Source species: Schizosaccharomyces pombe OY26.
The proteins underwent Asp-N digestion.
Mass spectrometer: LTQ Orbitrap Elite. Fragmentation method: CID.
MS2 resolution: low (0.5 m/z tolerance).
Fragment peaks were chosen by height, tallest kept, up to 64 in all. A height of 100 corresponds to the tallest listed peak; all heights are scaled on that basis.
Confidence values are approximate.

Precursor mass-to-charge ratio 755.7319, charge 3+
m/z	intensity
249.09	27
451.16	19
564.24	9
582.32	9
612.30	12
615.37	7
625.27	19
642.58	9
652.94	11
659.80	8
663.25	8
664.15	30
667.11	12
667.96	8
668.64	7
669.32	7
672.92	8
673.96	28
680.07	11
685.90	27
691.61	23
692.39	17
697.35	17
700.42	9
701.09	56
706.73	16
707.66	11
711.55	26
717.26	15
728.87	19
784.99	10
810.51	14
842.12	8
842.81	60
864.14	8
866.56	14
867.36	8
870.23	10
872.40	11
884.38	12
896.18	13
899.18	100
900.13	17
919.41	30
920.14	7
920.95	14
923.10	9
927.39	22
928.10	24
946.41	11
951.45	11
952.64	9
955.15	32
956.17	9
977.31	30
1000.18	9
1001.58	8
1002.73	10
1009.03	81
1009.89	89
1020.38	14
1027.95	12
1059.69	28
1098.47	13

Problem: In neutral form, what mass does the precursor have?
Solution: 2264.174 Da, i.e. (m/z − 1.00728) × 3.

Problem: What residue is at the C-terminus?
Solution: Glutamate (E).

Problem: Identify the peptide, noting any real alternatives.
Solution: {"DIKAAIKAASEGPM(ox)KGVLGYTE": "99%"}

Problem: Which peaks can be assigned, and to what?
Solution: y(2) at 249.09 | y(4)-H2O at 451.16 | y(5)-H2O at 564.24 | y(5) at 582.32 | b(6) at 612.30 | y(6)-H2O at 663.25 | b(14)^2 at 700.42 | b(17)^2 at 842.81 | y(8) at 866.56 | y(8) isotope at 867.36 | b(18)^2 at 899.18 | y(18)^2 at 919.41 | b(19)^2 at 927.39 | y(19)^2 at 955.15 | b(20)-H2O^2 at 1000.18 | b(20)^2 at 1009.03 | b(21)^2 at 1059.69 | b(11) at 1098.47

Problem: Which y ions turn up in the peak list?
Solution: y2, y5, y8, y18 and y19.

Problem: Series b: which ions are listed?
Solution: b6, b11, b14, b17, b18, b19, b20 and b21.